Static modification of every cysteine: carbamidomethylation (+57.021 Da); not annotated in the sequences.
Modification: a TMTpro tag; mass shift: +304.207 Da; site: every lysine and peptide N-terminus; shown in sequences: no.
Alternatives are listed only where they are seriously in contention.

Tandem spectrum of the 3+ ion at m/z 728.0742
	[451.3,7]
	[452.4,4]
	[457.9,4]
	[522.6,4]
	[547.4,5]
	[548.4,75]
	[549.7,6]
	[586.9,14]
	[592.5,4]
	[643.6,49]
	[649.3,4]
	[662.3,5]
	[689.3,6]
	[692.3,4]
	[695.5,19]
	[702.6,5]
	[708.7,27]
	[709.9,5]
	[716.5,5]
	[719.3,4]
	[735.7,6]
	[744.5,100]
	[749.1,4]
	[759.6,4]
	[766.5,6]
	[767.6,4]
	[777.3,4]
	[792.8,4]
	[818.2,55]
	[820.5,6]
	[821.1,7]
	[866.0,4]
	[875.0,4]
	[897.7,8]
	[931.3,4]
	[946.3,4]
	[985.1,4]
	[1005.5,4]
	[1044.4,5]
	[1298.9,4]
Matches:
- YAFNMLQLMAFPK - 0.99
Modifications: only the fixed ones; Monoisotopic mass: 2181.1976 Da; Precursor mass error: +1.5 ppm; Bonds covered: 7 of 12; Taxon: Mus musculus; Order not shown by the fragments: Y1-F3, N4-Q7
Fragment matches: {"744.5": "b10^2", "548.4": "y2", "818.2": "b11^2", "643.6": "b8^2", "708.7": "b9^2", "695.5": "y3", "586.9": "b7^2", "451.3": "y1", "766.5": "y4", "749.1": "y10^2", "767.6": "y4 M+1"}

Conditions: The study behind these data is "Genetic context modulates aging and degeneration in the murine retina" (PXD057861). The sample was obtained from Mus musculus. Half retinas extracted in methanol:acetonitrile:water, protein pellets resolubilized, reduced, alkylated, trypsin digested, C18 cleaned, TMTpro 16-plex labelled with pooled carrier; nanoLC 180 min on Orbitrap Eclipse with FAIMS, SPS MS3 real-time search, positive mode. Sample details: material: retina; mixed conditions: nine mouse strains at 4, 12 and 18 months, both sexes, plus pooled carrier channel. Digestion enzyme: trypsin. Data were collected with CID fragmentation on Orbitrap Eclipse. Fragment m/z values are accurate only to about 0.5.